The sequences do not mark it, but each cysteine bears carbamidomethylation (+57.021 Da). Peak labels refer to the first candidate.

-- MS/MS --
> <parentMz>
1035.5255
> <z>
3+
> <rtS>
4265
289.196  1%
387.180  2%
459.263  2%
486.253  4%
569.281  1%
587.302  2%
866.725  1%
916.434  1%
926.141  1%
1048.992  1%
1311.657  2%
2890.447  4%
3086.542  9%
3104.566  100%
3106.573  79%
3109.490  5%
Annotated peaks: 2890.447 is y27, 387.180 is b4, 486.253 is b5 +V, 587.302 is b6 +T, 916.434 is b9 +NSQ, 3104.566 is precursor
Top hit: TLDGVTNSQVDETGTTKPLLECITSGVIR [60%] or something unlisted [40%]
Measured neutral mass: 3103.555 Da

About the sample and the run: Proteins were subjected to digestion with trypsin.